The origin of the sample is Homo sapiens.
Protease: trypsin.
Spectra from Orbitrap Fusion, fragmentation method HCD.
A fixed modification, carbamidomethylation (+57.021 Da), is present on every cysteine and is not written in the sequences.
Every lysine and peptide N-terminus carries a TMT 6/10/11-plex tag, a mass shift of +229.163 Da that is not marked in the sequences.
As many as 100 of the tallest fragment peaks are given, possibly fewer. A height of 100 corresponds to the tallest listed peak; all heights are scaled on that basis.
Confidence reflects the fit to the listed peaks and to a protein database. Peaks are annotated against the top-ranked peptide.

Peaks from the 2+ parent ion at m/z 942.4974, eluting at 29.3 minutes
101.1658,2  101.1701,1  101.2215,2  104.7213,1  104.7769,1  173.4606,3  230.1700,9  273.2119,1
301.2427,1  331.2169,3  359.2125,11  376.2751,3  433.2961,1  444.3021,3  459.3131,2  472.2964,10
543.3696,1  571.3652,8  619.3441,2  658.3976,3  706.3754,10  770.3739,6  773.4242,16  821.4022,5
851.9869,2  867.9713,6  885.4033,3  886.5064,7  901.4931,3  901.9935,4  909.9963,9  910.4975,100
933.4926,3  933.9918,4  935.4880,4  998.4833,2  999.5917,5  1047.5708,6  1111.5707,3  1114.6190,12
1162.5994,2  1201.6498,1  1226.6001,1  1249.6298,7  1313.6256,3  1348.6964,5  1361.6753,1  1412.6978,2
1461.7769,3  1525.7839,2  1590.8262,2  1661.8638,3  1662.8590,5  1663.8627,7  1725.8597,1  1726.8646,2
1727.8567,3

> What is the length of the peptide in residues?
The peptide is 12 residues long.

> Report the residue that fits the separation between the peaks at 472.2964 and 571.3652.
The separation is 99.0688, consistent with valine (V) at residue mass 99.0684.

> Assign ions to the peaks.
910.4975 p-CH4SO 2+; 773.4242 b5; 1114.6190 b8; 359.2125 b1; 706.3754 y4-CH4SO; 472.2964 b2; 230.1700 tag ion; 571.3652 b3; 886.5064 b6; 1249.6298 y9-CH4SO; 1047.5708 y7-CH4SO; 770.3739 y4; 1348.6964 y10-CH4SO; 821.4022 y5-CH4SO; 999.5917 b7; 933.9918 p-NH3 2+; 1111.5707 y7; 376.2751 y1; 1461.7769 y11-CH4SO; 1313.6256 y9; 933.4926 p-H2O 2+; 885.4033 y5; 331.2169 a1; 444.3021 a2; 658.3976 b4; 1412.6978 y10; 1162.5994 y8-CH4SO; 459.3131 y2-CH4SO; 619.3441 y3-CH4SO; 1525.7839 y11; 998.4833 y6; 1201.6498 b9; 1361.6753 b10; 543.3696 a3; 1226.6001 y8

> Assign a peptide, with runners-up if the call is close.
EIVSDLIDSCM[Oxidation]K (confidence 0.99)

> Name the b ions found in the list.
b1, b2, b3, b4, b5, b6, b7, b8, b9 and b10.